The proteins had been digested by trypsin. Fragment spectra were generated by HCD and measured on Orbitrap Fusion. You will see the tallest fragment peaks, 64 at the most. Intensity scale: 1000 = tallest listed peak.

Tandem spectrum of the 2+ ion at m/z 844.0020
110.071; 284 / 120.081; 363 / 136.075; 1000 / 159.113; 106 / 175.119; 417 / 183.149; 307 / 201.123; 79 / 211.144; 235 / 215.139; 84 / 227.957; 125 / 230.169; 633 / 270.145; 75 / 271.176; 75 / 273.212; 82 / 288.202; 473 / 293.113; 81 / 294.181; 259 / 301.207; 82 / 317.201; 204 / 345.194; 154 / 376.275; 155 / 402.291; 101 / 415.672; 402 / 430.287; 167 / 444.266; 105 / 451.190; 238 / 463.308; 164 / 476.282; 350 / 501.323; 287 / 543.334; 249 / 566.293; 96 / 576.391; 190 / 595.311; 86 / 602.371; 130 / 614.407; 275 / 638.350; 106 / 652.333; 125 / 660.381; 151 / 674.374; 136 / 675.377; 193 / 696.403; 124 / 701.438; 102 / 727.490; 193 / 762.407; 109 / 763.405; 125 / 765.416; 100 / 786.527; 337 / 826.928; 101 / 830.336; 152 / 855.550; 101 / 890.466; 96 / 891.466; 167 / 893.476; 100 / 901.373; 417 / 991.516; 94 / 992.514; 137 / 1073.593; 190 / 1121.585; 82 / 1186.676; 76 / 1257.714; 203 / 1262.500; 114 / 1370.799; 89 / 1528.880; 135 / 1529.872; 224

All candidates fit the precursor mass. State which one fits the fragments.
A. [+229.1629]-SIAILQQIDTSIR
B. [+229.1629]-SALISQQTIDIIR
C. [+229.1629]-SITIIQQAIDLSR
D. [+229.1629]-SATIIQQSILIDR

A fits best. Matching the b and y ions to the spectrum gives 13 for A, 9 for B, 6 for C and 4 for D.

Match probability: 0.99
Matched peaks:
- y1+, 175.119
- intact tag, 230.169
- y2-NH3+, 271.176
- y2+, 288.202
- b1+, 317.201
- a2+, 402.291
- b2+, 430.287
- y4+, 476.282
- b3+, 501.323
- b4+, 614.407
- b5+, 727.490
- b6+, 855.550
- y9+, 1073.593
- y10+, 1186.676
- y11+, 1257.714
- y12+, 1370.799